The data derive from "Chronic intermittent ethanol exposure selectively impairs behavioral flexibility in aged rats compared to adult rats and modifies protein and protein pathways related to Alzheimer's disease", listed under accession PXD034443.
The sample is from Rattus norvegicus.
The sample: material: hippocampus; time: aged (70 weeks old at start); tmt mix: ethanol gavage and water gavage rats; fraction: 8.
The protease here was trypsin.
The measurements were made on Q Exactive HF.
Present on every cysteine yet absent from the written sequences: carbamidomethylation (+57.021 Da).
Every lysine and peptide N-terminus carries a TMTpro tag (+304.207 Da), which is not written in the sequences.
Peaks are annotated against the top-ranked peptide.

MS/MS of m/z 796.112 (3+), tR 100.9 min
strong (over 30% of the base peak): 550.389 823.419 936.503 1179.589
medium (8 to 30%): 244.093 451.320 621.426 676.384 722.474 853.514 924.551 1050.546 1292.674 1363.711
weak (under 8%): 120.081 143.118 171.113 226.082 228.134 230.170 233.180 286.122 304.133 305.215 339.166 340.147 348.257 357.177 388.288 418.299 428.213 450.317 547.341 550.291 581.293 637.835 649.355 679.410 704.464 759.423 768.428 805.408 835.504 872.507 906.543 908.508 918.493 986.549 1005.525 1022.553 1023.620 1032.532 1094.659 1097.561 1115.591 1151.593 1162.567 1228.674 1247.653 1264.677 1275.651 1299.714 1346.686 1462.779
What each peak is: {"y(1) +K": 451.320, "y(2) +V": 550.389, "y(3) +A": 621.426, "y(4) +T": 722.474, "y(5) +M": 853.514, "y(6) +A": 924.551, "y(7) +V": 1023.620, "y(8) +A": 1094.659, "b(1) +L": 418.299, "b(2) +E": 547.341, "b(3) +E": 676.384, "b(4) +M(ox)": 823.419, "b(5) +I": 936.503, "b(6) +N": 1050.546, "b(7) +E": 1179.589, "b(8) +L": 1292.674, "b(9) +A": 1363.711, "b(10) +V": 1462.779, "y(4)-H2O": 704.464, "y(5)-H2O": 835.504, "y(6)-H2O": 906.543, "b(4)-CH4SO": 759.423, "b(4)-H2O": 805.408, "b(5)-CH4SO": 872.507, "b(5)-H2O": 918.493, "b(6)-CH4SO": 986.549, "b(6)-H2O": 1032.532, "b(7)-CH4SO": 1115.591, "b(7)-NH3": 1162.567, "b(8)-CH4SO": 1228.674, "b(8)-NH3": 1275.651, "b(9)-CH4SO": 1299.714, "b(9)-NH3": 1346.686, "a(5)": 908.508, "a(6)": 1022.553, "a(7)": 1151.593, "a(8)": 1264.677, "internal AV-CO": 143.118, "internal AV": 171.113, "internal NE-H2O": 226.082, "internal IN": 228.134, "internal NE": 244.093, "internal AMT-H2O": 286.122, "internal AMT": 304.133, "internal INE-H2O": 339.166, "internal INE": 357.177, "internal NELA": 428.213, "intact tag": 305.215}
Call: LEEM(ox)INELAVAMTAVK
Probability: 99%
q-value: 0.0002